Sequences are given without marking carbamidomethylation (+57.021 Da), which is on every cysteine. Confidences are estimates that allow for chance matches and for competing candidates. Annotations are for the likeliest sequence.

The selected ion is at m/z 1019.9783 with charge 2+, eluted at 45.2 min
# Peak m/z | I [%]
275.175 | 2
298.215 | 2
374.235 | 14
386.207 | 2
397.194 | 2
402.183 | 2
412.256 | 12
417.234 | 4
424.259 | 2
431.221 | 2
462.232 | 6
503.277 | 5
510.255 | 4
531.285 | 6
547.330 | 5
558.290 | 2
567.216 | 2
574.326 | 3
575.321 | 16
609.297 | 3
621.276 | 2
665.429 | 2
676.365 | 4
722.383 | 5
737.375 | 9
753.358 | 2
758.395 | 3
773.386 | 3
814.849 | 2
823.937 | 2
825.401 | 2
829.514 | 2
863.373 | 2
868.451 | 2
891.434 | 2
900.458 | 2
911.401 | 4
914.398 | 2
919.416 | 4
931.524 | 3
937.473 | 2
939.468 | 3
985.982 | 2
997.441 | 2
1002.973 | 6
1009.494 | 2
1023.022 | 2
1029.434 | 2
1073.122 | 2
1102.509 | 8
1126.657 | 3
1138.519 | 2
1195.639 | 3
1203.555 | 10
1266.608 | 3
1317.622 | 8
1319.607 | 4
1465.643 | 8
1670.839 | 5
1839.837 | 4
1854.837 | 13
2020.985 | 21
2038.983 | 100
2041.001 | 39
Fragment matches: y2 +QK = 275.175, y3 +V = 374.235, y4 +E = 503.277, y5 +A = 574.326, y6 +Y = 737.375, y7 +Y = 900.458, y9 +SD = 1102.509, y10 +T = 1203.555, y11 +N = 1317.622, y15 = 1854.837, b3 +ALL = 298.215, b4 +N = 412.256, b5 +Y = 575.321, b6 +F = 722.383, b8 +NT = 937.473, b12 = 1465.643, y15-NH3²⁺ = 919.416, b5-NH3 = 558.290, precursor = 2038.983
Putative peptide: ALLNYFNTSDYYAEVQK, 0.90
Mods: none
Molecular formula: C94H135N21O30
Theoretical neutral mass: 2037.9684 Da
Error: -12.9 ppm
Intensity explained: 55%
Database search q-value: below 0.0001
From protein: Chain length determinant protein (Fjoh_1029, A5FL56)
Position in protein: 182-198
Protein's organism: Flavobacterium johnsoniae
Order not fixed by the main ion series: A1-L2, S9-D10, Q16-K17

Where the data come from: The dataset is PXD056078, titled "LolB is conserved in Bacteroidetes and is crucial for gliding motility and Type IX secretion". Biological source: Flavobacterium johnsoniae. Peptides were produced with trypsin as the protease. Which instrument? timsTOF Pro.